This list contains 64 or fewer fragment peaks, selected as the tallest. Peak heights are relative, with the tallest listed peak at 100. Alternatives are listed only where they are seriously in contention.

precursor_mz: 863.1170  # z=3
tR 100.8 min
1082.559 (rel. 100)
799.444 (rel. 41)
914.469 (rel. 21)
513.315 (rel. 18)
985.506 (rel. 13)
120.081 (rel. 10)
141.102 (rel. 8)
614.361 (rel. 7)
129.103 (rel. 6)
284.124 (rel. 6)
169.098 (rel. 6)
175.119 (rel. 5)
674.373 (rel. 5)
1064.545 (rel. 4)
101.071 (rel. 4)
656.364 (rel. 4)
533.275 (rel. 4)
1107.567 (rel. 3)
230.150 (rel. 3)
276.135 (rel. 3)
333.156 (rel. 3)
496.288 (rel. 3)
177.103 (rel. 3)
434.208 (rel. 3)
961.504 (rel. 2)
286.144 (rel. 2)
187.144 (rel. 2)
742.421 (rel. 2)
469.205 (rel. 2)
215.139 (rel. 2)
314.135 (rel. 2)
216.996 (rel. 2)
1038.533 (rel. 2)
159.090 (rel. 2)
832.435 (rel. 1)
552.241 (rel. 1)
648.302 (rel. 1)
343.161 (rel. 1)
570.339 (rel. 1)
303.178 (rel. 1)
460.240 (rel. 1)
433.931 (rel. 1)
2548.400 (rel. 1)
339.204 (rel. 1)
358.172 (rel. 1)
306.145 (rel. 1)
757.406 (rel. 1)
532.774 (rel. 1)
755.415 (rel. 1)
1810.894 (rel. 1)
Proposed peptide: TKTETITGFQVDAIPAN[Deamidated]GQTPIQR
Confidence: 0.99
Close rivals: -
Mods: deamidation on N17 | Elemental formula: C112H183N31O39 | Matched intensity: 91% | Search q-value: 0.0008 | Precursor neutral mass: 2586.329 Da
Interpreted peaks: 101.071: imm(Q) | 120.081: imm(F) | 141.102: PA-CO internal | 169.098: PA internal | 175.119: y1 | 187.144: TI-CO internal | 215.139: TI internal | 230.150: b2 | 276.135: FQ internal | 284.124: PAN[Deamidated] internal | 303.178: y2 | 306.145: TGF internal | 333.156: GFQ internal | 339.204: PIQ internal | 343.161: QVD internal | 460.240: b4 | 469.205: PAN[Deamidated]GQ internal | 496.288: y4-NH3 | 513.315: y4 | 532.774: y10-H2O++ | 533.275: y10-NH3++ | 614.361: y5 | 656.364: b6-H2O | 674.373: b6 | 742.421: y6 | 757.406: b7-H2O | 799.444: y7 | 832.435: b8 | 914.469: y8 | 961.504: b9-H2O | 985.506: y9 | 1064.545: y20++ | 1082.559: y10 | 1107.567: b10

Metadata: Protease used: trypsin. These spectra were measured on Q Exactive HF.